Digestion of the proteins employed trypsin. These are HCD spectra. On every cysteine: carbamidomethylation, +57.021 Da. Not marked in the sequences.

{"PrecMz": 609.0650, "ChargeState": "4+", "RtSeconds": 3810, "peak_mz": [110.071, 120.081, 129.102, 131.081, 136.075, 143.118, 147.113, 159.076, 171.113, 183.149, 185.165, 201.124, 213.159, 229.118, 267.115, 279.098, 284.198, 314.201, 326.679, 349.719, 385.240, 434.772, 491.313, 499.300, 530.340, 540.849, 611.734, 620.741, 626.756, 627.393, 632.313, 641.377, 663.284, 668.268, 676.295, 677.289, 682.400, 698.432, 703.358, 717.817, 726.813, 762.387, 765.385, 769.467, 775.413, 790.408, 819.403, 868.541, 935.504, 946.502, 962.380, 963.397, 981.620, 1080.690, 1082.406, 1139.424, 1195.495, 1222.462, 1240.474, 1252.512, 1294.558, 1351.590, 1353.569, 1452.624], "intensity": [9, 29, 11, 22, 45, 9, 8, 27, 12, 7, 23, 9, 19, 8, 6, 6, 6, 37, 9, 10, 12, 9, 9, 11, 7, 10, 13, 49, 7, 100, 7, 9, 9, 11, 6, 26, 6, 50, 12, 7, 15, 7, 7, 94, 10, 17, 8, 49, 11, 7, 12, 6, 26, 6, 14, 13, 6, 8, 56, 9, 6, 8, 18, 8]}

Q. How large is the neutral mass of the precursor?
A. The neutral mass is 2432.231 Da, from (m/z − 1.00728) × 4.

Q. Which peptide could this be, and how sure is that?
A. {"TGSETHSDFYDIVLVAAPLNRK": "99%"}

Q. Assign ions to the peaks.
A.
110.07: immonium H
120.08: immonium F
129.10: y1-H2O
131.08: a2
136.08: immonium Y
143.12: internal-VA-CO
147.11: y1
159.08: b2
171.11: internal-VA
185.17: internal-IV-CO
201.12: internal-DI-CO
213.16: internal-IV
229.12: internal-DI
279.10: internal-YD
284.20: internal-LVA
314.20: y5²⁺
349.72: y6²⁺
385.24: y7²⁺
434.77: y8²⁺
491.31: y9²⁺
530.34: y4
540.85: y10²⁺
611.73: b11-H2O²⁺
620.74: b11²⁺
627.39: y5
677.29: b12²⁺
698.43: y6
717.82: b13-H2O²⁺
726.81: b13²⁺
769.47: y7
868.54: y8
962.38: b9
981.62: y9
1080.69: y10
1222.46: b11-H2O
1240.47: b11
1353.57: b12
1452.62: b13